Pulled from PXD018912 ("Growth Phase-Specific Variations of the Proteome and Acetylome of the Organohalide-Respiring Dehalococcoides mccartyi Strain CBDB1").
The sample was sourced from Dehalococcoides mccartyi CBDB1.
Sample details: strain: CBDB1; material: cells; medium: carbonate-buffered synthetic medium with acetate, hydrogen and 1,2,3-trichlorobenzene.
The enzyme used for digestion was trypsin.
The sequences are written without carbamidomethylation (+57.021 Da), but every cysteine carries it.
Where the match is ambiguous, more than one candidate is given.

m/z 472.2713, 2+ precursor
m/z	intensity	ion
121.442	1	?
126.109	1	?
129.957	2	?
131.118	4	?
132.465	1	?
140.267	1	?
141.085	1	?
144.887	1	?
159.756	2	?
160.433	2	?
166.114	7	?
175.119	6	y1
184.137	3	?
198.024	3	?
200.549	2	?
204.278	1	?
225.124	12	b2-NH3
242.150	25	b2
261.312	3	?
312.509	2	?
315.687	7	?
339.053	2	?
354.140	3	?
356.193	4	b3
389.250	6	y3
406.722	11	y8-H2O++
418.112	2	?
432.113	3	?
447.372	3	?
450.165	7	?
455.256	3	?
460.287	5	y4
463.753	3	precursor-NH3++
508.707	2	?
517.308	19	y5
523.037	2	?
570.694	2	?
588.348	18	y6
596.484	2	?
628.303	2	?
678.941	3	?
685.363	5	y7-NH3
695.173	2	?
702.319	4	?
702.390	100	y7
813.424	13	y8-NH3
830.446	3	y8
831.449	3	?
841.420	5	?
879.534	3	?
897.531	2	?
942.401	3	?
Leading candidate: LQNAGATIR
Reliability: 0.99
Chemical formula: C39H70N14O13 | Theoretical neutral mass: 942.5247 Da | Precursor mass error: +3.6 ppm | Explained intensity: 69% | Backbone bonds with an ion: 7 of 8 | Source protein: Daunorubicin resistance ABC transporter, ATP-binding protein (cbdbA486, A0A916KLY4) | Protein's organism: Dehalococcoides mccartyi | Precursor neutral mass: 942.528 Da